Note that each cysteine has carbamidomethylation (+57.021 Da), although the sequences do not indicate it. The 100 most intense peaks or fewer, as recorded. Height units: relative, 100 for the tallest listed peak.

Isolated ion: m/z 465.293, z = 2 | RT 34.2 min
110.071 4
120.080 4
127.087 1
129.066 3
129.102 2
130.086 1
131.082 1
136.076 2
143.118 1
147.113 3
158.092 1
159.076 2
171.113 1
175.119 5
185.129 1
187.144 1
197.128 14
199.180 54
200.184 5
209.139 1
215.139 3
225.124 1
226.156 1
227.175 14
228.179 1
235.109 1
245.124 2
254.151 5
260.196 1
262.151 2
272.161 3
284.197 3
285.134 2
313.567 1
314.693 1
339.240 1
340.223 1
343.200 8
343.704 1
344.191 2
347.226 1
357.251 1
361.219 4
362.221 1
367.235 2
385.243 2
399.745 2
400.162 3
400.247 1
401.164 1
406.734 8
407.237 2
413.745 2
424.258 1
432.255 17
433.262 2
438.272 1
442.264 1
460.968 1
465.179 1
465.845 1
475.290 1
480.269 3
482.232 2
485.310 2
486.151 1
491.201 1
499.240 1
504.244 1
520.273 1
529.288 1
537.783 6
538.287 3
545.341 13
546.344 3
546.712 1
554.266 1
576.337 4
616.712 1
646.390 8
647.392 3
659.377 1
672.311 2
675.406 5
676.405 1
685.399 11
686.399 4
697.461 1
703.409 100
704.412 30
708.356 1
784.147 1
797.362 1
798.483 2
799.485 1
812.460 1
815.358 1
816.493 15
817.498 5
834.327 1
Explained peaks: 175.119 y_1 +R; 262.151 y_2 +S; 361.219 y_3 +V; 432.255 y_4 +A; 545.341 y_5 +L; 646.390 y_6 +T; 703.409 y_7 +G; 816.493 y_8 +L; 227.175 b_2 +LL; 284.197 b_3 +G; 385.243 b_4 +T; 158.092 y_1-NH3; 245.124 y_2-NH3; 344.191 y_3-NH3; 314.693 y_6-H2O²⁺; 685.399 y_7-H2O; 343.200 y_7-H2O²⁺; 798.483 y_8-H2O; 399.745 y_8-H2O²⁺; 367.235 b_4-H2O; 199.180 a_2; 357.251 a_4; 131.082 int. GT-CO; 143.118 int. LG-CO; 159.076 int. GT; 171.113 int. LG; 185.129 int. LA; 187.144 int. TL-CO; 197.128 int. TL-H2O; 215.139 int. TL; 254.151 int. LGT-H2O; 272.161 int. LGT; 200.184 a_2+i; 228.179 b_2+i; 343.704 y_7-H2O²⁺+i; 362.221 y_3+i; 400.247 y_8-H2O²⁺+i; 433.262 y_4+i; 546.344 y_5+i; 647.392 y_6+i; 686.399 y_7-H2O+i; 704.412 y_7+i; 799.485 y_8-H2O+i; 817.498 y_8+i
Best match: LLGTLAVSR - 99%
Modified residues: none | Monoisotopic mass: 928.5706 Da | Cleavages seen: 8 of 8 | Observed mass: 928.571 Da

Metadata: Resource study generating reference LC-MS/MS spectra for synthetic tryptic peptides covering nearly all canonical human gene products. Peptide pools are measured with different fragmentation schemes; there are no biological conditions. Precursor fragmentation: HCD. Source: synthetic peptides.